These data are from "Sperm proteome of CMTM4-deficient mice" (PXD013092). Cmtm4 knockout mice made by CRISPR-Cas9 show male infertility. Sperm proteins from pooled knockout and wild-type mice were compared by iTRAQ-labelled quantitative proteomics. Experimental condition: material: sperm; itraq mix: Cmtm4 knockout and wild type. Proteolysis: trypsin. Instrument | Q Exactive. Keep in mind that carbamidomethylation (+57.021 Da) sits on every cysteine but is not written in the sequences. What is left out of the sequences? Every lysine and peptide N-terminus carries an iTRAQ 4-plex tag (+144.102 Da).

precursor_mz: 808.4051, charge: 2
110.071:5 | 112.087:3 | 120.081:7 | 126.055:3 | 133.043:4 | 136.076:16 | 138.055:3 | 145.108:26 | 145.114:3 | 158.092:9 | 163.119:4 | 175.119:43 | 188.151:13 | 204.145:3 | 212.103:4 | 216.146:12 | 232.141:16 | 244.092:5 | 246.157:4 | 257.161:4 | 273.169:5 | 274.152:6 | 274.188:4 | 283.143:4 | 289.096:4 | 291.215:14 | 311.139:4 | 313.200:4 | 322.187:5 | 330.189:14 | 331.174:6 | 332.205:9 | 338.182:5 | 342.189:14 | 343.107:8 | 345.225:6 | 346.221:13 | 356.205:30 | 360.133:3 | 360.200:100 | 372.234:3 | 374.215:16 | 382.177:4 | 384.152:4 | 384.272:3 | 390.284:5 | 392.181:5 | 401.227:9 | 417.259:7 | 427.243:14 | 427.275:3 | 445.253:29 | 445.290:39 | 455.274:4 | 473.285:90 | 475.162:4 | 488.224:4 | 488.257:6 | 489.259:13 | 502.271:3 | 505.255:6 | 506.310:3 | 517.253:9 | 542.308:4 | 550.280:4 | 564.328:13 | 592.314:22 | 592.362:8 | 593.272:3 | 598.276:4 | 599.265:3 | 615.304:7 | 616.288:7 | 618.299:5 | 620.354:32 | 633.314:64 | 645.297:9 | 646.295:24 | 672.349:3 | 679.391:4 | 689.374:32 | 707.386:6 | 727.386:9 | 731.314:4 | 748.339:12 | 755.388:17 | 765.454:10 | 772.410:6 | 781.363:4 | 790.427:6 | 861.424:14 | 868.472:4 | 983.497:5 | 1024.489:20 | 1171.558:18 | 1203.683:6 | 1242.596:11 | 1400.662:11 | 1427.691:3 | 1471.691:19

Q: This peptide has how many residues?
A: Number of residues: 13.

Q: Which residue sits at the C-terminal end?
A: Residue: arginine (R).

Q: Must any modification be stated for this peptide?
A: No, none to report.

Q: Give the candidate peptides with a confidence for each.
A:
- AGTAFYIDQCAVR	99%

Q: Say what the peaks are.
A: 175.119 (y1), 274.188 (y2), 345.225 (y3), 505.255 (y4), 633.314 (y5), 748.339 (y6), 861.424 (y7), 1024.489 (y8), 1171.558 (y9), 1242.596 (y10), 1400.662 (y12), 216.146 (b1), 273.169 (b2), 374.215 (b3), 445.253 (b4), 755.388 (b6), 868.472 (b7), 983.497 (b8), 158.092 (y1-NH3), 257.161 (y2-NH3), 488.224 (y4-NH3), 616.288 (y5-NH3), 731.314 (y6-NH3), 356.205 (b3-H2O), 427.243 (b4-H2O), 188.151 (a1), 346.221 (a3), 417.259 (a4), 727.386 (a6), 360.133 (int QCA), 382.177 (int AFY), 392.181 (int YID), 475.162 (int DQCA), 112.087 (R-NH3 immonium), 120.081 (F immonium), 133.043 (C(cam) immonium), 136.076 (Y immonium), 145.108 (tag ion)

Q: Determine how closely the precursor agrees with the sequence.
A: The calculated m/z is 808.4046, so the error is +0.6 ppm.

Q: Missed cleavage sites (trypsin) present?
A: The peptide contains none.

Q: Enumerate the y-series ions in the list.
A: y1, y2, y3, y4, y5, y6, y7, y8, y9, y10 and y12.

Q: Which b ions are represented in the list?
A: b1, b2, b3, b4, b6, b7 and b8.